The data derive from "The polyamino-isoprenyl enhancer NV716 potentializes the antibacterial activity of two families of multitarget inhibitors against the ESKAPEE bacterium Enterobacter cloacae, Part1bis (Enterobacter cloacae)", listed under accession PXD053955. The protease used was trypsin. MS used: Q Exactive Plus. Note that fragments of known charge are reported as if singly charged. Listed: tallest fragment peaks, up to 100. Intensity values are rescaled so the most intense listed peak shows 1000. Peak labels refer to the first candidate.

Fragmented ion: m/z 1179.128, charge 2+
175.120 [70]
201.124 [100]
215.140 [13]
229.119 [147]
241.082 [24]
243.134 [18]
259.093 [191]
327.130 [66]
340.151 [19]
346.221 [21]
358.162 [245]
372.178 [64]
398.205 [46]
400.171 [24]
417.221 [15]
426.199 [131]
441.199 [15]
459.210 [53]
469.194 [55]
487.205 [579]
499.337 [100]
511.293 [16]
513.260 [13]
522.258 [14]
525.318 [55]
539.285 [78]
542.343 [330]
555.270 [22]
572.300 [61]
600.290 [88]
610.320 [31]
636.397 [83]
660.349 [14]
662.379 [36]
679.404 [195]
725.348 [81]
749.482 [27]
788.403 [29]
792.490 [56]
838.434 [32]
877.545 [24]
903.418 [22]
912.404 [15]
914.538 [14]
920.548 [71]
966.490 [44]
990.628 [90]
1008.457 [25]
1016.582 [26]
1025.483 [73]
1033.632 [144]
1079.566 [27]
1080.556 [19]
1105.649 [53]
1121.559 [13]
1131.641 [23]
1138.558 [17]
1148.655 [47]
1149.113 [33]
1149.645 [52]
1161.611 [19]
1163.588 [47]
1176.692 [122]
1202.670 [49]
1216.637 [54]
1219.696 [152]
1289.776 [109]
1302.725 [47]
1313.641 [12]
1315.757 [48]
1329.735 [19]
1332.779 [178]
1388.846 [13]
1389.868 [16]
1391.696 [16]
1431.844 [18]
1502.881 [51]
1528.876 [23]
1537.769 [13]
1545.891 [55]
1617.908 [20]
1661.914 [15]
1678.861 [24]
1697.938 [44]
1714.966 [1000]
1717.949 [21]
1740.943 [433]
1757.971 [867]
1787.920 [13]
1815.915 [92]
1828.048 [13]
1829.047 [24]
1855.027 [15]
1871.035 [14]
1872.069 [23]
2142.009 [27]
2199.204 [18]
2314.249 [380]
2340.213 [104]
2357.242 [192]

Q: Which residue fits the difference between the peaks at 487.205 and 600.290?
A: Between the peaks lies a gap of 113.085, matching leucine or isoleucine (L/I), for which the residue mass is 113.084.

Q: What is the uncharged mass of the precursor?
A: 2356.241 Da, obtained as 2 × (m/z − 1.00728).

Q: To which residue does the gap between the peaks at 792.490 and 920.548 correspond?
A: The two peaks differ by 128.058; this matches glutamine (Q), residue mass 128.059.

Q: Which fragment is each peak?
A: y1 +R (175.120); y2 +K(carb) (346.221); y4 +PV (542.343); y5 +H (679.404); y6 +I (792.490); y7 +Q (920.548); y8 +L (1033.632); y9 +D (1148.655); y10 +A (1219.696); y11 +I (1332.779); y12 +V (1431.844); y13 +N (1545.891); y15 +PD (1757.971); b2 +DL (229.119); b3 +E (358.162); b4 +E (487.205); b5 +I (600.290); b9 (1025.483); b10 +I (1138.558); b15 (1678.861); b16 +H (1815.915); y4-NH3 (525.318); y5-NH3 (662.379); y9-NH3 (1131.641); y10-NH3 (1202.670); y11-NH3 (1315.757); y13-NH3 (1528.876); y15-NH3 (1740.943); b3-H2O (340.151); b4-H2O (469.194); b9-NH3 (1008.457); a2 (201.124); a4 (459.210); a16 (1787.920); precursor (2357.242); internal LE-CO (215.140); internal EE-H2O (241.082); internal LE (243.134); internal EE (259.093); internal PDN (327.130); internal LEE (372.178); internal PDNV (426.199); internal PDNVI (539.285); internal PDNVIA (610.320)

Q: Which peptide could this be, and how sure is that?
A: DLEEIPDNVIADLQIHPVK(carb)R
Confidence in the match: 0.90

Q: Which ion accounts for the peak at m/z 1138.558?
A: The peak at m/z 1138.558 is assigned to b10, which represents the first 10 residues (DLEEIPDNVI), charge 1+.

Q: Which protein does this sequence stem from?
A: Lon protease (lon, A0A7H8UKE8), residues 743 to 762 (not unique: other genes encoding it, 1).

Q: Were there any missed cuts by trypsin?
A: Zero.